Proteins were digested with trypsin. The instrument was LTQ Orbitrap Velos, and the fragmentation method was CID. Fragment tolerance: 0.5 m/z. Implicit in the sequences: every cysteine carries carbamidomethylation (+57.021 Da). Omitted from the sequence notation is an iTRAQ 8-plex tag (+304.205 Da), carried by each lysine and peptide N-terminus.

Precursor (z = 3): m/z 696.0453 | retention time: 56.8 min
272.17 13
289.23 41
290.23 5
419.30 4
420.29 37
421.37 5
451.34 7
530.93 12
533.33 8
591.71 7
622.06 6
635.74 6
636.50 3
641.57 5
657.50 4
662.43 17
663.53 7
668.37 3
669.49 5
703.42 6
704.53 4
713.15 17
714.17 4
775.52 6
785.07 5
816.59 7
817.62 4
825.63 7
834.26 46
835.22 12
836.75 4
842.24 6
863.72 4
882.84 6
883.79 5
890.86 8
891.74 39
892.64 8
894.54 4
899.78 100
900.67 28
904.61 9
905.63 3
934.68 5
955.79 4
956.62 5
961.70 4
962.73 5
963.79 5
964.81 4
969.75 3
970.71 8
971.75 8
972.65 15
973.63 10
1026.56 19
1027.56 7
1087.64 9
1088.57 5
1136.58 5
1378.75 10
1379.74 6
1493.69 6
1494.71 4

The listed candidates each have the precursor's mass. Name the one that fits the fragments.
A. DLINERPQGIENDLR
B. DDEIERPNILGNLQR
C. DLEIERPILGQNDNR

DLEIERPILGQNDNR (C).

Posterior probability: 0.99
Ion assignments: y2-NH3 (272.17), y2 (289.23), b1 (420.29), b1 isotope (421.37), b6^2 (530.93), b2 (533.33), b3 (662.43), b3 isotope (663.53), y6 (703.42), y12^2 (713.15), b4 (775.52), b11^2 (785.07), y7 (816.59), y7 isotope (817.62), y14^2 (834.26), b12^2 (842.24), b13-H2O^2 or b13-NH3^2 (890.86), b13^2 (899.78), b5 (904.61), b5 isotope (905.63), b14^2 (956.62), y9 (1026.56), y9 isotope (1027.56)